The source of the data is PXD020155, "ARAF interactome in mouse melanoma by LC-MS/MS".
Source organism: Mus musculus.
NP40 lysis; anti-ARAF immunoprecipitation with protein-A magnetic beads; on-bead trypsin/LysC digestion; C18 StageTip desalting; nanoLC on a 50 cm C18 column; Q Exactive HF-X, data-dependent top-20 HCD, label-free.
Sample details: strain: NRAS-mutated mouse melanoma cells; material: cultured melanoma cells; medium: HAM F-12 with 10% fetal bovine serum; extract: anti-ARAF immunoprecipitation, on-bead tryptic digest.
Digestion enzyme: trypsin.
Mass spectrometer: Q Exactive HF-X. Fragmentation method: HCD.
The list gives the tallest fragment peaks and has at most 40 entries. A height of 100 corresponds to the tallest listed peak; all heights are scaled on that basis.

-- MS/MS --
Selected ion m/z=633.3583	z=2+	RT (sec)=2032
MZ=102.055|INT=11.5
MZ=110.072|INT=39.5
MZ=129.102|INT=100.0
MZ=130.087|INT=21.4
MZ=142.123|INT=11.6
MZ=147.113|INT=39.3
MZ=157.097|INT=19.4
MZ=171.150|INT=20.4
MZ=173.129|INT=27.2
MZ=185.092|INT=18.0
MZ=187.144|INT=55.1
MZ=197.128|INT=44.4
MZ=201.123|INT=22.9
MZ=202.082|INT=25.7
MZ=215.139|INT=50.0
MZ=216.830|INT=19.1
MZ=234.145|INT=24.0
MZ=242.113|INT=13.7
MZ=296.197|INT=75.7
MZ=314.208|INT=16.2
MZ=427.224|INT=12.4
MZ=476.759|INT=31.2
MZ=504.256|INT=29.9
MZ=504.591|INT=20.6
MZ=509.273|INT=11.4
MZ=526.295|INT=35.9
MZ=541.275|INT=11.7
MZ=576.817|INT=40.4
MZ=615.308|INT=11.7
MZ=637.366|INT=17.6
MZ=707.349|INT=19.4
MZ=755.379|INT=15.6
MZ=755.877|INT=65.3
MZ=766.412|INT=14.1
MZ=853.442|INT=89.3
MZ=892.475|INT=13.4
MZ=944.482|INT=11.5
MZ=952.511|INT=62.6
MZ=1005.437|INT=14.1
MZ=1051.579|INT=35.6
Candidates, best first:
  ITVVSEKQFSK (near certain)
Mods: none
Molecular formula: C57H96N14O18
Protein: Ribosomal protein eL22-like 1 (Rpl22l1, Q9D7S7)
Position in protein: 64-74
Species: Mus musculus
Residues whose order the peaks leave open: Q8-F9
Annotated peaks:
| m/z | ion |
|---|---|
| 102.055 | Imm-E |
| 129.102 | y1-H2O |
| 130.087 | y1-NH3 |
| 147.113 | y1 |
| 173.129 | internal TV-CO |
| 187.144 | a2 |
| 197.128 | b2-H2O |
| 201.123 | internal TV |
| 215.139 | b2 |
| 234.145 | y2 |
| 296.197 | b3-H2O |
| 314.208 | b3 |
| 427.224 | y7^2 |
| 476.759 | y8^2 |
| 509.273 | y4 |
| 526.295 | y9^2 |
| 576.817 | y10^2 |
| 637.366 | y5 |
| 766.412 | y6 |
| 853.442 | y7 |
| 952.511 | y8 |
| 1051.579 | y9 |